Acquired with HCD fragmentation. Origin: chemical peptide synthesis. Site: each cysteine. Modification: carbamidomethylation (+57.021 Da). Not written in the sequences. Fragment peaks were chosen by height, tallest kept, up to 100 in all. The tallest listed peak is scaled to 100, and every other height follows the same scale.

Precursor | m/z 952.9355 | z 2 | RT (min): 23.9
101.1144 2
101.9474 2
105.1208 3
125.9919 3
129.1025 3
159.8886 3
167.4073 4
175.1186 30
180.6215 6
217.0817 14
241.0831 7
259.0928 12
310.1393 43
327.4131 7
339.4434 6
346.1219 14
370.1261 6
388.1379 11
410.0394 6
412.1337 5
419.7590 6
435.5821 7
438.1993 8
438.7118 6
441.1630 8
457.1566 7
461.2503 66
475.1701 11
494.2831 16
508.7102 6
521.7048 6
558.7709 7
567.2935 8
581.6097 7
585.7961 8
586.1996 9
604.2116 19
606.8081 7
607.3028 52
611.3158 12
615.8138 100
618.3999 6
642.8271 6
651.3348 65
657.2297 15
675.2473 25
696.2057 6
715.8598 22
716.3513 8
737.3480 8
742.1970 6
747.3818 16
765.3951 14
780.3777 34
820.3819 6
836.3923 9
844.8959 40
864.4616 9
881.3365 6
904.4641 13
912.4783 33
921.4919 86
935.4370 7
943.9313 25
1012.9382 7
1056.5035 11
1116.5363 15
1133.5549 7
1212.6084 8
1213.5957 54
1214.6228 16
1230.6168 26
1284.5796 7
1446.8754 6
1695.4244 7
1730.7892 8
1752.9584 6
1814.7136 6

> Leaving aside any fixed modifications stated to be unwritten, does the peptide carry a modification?
No, nothing to report.

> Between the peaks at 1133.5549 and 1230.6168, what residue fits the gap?
The gap comes to 97.0619. The residue that fits is proline (P), residue mass 97.0528.

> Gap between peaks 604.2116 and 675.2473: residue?
The difference is 71.0357, which corresponds to alanine (A), residue mass 71.0371.

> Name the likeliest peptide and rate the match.
SEEEEAPPDGAVAEYRR
Estimated confidence: confident
Next best: none close

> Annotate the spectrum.
mz,ion
175.12,y1
217.08,b2
241.08,internal EE-H2O
259.09,internal EE
310.14,internal PPD
346.12,b3
370.13,internal EEE-H2O
388.14,internal EEE
438.20,internal PPDGA
457.16,b4-H2O
461.25,y8²⁺
475.17,b4
494.28,y3
558.77,y10-NH3²⁺
567.29,y10²⁺
586.20,b5-H2O
604.21,b5
606.81,y11-H2O²⁺
607.30,y11-NH3²⁺
615.81,y11²⁺
642.83,y12-NH3²⁺
651.33,y12²⁺
657.23,b6-H2O
675.25,b6
715.86,y13²⁺
780.38,y14²⁺
836.39,y15-NH3²⁺
844.90,y15²⁺
864.46,y7
904.46,y8-NH3
921.49,y8
943.93,precursor-H2O²⁺
1116.54,y10-NH3
1133.55,y10
1212.61,y11-H2O
1213.60,y11-NH3
1230.62,y11

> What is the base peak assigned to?
The identity of the m/z 615.8138 peak is y11²⁺: the last 11 residues (PPDGAVAEYRR), charge 2+.

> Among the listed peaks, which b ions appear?
b2, b3, b4, b5 and b6.

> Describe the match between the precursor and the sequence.
Calculation gives m/z 952.9347, hence an error of +0.9 ppm.

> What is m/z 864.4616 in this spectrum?
At m/z 864.4616: y7, corresponding to the last 7 residues (AVAEYRR), charge 1+.